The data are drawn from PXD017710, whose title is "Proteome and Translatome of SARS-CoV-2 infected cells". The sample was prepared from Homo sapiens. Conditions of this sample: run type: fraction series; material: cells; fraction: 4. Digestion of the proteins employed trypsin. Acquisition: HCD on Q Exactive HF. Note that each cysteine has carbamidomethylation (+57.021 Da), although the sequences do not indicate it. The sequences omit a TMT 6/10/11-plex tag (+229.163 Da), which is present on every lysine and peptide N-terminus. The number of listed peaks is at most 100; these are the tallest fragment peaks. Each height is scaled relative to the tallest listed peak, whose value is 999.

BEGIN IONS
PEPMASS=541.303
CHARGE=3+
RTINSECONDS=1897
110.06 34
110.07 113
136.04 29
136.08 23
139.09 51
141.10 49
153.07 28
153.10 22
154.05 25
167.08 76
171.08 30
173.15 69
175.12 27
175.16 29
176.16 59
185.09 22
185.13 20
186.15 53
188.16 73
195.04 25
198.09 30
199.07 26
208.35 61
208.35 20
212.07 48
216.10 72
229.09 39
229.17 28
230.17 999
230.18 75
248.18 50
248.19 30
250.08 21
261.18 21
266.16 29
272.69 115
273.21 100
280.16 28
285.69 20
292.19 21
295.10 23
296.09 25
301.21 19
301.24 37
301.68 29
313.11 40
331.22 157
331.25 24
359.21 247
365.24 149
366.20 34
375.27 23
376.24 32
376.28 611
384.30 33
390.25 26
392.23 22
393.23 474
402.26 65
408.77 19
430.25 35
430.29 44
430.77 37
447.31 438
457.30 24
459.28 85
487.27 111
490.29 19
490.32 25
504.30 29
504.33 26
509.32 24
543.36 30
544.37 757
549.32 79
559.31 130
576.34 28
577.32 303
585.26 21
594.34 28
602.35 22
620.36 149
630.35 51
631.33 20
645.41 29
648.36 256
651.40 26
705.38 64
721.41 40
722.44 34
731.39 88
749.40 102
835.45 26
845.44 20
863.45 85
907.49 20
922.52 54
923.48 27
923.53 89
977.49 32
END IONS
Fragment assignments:
y1 376.28
y2 447.31
y3 544.37
y3^2+ 272.69
y4 645.41
b1 393.23
b2 490.29
b3 577.32
b4 648.36
b5 749.40
b6 863.45
b7 977.49
y2-NH3 430.29
b3-H2O 559.31
b4-H2O 630.35
b5-H2O 731.39
b6-H2O 845.44
a1 365.24
a3 549.32
a4 620.36
a5 721.41
a6 835.45
int PS-H2O 167.08
int PS 185.09
int TN-H2O 198.09
int TN 216.10
int NN 229.09
int PSATNN 585.26
imm. Y 136.08
cleaved tag 230.17
Top candidate: YPSATNNTPAK
Match probability: 99%
Molecular formula: C66[13C]8H118N16[15N]2O22 | Cleavages seen: 10 of 10 | Source protein: Gem-associated protein 5 (GEMIN5, Q8TEQ6) | Protein's organism: Homo sapiens | Order not fixed by the main ion series: none